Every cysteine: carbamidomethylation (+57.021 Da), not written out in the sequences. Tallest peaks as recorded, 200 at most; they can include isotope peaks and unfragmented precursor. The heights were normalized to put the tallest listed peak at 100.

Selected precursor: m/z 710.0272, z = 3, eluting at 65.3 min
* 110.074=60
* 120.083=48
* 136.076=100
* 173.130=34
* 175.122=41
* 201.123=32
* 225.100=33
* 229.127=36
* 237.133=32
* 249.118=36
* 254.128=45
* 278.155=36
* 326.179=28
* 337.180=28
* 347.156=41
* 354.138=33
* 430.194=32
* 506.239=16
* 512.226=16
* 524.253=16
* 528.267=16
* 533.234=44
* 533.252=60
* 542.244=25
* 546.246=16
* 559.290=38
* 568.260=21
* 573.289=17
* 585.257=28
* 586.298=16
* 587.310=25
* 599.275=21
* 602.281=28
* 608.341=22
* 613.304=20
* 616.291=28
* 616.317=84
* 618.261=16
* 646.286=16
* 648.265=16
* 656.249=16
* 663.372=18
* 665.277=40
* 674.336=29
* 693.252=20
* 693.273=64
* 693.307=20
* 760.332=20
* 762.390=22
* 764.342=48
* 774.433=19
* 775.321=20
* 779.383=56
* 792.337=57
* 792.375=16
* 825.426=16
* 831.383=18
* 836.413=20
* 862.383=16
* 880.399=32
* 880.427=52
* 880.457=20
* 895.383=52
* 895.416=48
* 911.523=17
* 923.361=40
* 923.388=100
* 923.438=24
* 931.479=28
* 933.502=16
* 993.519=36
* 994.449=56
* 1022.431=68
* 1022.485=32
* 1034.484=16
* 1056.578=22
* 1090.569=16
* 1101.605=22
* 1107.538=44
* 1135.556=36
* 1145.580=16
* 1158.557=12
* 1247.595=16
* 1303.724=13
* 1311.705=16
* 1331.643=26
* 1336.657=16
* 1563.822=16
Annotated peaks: 175.122 y1 +R, 559.290 y6, 616.317 y7 +G, 779.383 y8 +Y, 880.427 y9 +T, 993.519 y10 +L, 533.252 b4, 693.273 b5 +C, 792.337 b6 +V, 923.388 b7 +M, 1135.556 b9 +VL, 229.127 y2-NH3, 254.128 b2-NH3, 775.321 b6-NH3, 616.291 b10-NH3²⁺, 1331.643 b11-H2O, 120.083 Imm-F, 136.076 Imm-Y
Best candidate: NRFDCVMVLLTYGANAGAR [probable]
Mods: only the fixed ones; Calculated mass: 2127.0354 Da; Precursor mass error: +11.5 ppm; Intensity explained: 34%; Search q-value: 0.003; Neutral mass: 2127.060 Da

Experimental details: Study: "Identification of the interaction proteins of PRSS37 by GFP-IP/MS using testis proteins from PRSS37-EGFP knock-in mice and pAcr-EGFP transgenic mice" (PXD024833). The sample was prepared from Mus musculus. The sample: material: testis; genotype: PRSS37-EGFP knock-in heterozygous; extract: anti-GFP immunoprecipitation. Digestion was done with trypsin. The instrument was TripleTOF 5600.